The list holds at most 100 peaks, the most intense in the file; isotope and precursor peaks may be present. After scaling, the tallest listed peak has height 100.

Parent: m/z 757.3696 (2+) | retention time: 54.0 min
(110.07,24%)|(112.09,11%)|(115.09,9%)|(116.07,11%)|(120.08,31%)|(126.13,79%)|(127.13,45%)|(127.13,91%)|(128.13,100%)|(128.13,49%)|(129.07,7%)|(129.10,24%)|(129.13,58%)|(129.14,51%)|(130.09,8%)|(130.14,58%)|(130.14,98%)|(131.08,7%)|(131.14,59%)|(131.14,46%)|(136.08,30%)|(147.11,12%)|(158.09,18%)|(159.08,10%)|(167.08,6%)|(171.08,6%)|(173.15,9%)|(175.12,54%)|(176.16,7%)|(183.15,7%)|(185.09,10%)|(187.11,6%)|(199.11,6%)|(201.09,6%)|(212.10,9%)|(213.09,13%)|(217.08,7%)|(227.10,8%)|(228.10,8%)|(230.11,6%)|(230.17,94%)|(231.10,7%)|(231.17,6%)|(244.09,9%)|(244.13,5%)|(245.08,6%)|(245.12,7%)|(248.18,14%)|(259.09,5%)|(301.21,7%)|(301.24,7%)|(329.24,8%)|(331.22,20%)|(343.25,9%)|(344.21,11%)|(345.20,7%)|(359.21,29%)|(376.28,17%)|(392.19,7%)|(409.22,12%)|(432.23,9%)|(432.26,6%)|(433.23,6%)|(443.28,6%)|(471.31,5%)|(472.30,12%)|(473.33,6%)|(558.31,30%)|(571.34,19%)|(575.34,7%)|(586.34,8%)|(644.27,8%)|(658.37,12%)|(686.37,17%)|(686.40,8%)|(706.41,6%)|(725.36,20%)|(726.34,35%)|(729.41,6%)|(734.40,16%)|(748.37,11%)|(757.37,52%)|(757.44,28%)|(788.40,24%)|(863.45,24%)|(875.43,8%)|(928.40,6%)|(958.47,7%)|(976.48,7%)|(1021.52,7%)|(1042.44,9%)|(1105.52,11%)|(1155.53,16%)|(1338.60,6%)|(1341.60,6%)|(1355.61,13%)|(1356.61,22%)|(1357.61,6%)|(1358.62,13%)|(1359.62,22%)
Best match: (tmt)-EINSDSTEFSR [99%]
Formula: C60[13C]4H101N16[15N]O25
Mass error: -0.8 ppm
Intensity explained: 64%
Bonds covered: 8 of 10
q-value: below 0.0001
Source protein: Protein Gawky (gw, Q8SY33)
Position in protein: 883-893
Protein's organism: Drosophila melanogaster
Measured neutral mass: 1512.725 Da
Peak annotations:
112.09: imm. R-NH3
120.08: imm. F
126.13: reporter
127.13: reporter
127.13: reporter
128.13: reporter
128.13: reporter
129.13: reporter
129.14: reporter
130.14: reporter
130.14: reporter
131.14: reporter
131.14: reporter
158.09: y1-NH3
175.12: y1
230.17: intact tag
231.17: intact tag 13C
245.12: y2-NH3
331.22: a1
359.21: b1
392.19: y3-NH3
409.22: y3
472.30: b2
586.34: b3
726.34: y6
748.37: precursor-H2O^2
757.37: precursor^2
788.40: b5
875.43: b6
928.40: y8
958.47: b7-H2O
976.48: b7
1042.44: y9
1105.52: b8
1155.53: y10

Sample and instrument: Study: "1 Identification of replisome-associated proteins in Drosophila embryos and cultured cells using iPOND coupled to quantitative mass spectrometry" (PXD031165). In terms of species, the sample is from Drosophila melanogaster. iPOND (isolation of proteins on nascent DNA) coupled to TMT quantitative proteomics was used to identify replication fork-associated proteins in post-MZT Drosophila embryos and cultured S2 cells. EdU pulse-labelled samples were compared with thymidine chase controls across biological replicates multiplexed in one TMT experiment per system. Sample conditions: extract: iPOND streptavidin pull-down of EdU-labelled nascent chromatin; multiplexed conditions: EdU pulse and thymidine chase replicates. Cleavage enzyme: trypsin. Fragmentation by HCD.